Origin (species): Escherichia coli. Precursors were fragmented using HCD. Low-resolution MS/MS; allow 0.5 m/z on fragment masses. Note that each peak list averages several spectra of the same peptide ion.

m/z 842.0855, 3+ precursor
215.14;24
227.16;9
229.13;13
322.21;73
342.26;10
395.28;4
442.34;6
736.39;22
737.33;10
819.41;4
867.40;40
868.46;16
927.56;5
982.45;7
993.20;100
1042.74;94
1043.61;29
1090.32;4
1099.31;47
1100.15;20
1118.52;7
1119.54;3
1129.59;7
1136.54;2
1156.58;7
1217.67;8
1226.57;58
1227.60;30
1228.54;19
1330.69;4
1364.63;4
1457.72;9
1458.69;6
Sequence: VDIL[Label:13C(6)]VNNAGGGGPKPFDMPMADFR [fairly confident]
Mods: a heavy SILAC label on L4 | Calculated mass: 2523.2346 Da | Intensity explained: 48% | Bonds covered: 8 of 23 | Source protein: 7alpha-hydroxysteroid dehydrogenase (hdhA, P0AET8) | Residues: 89-112 | Species: Escherichia coli
Assignments: [(215.14, "b2"), (322.21, "y2"), (736.39, "y6"), (737.33, "y6 isotope"), (867.40, "y7"), (868.46, "y7 isotope"), (982.45, "y8"), (1099.31, "y21^2+"), (1129.59, "y9"), (1226.57, "y10"), (1227.60, "y10 isotope")]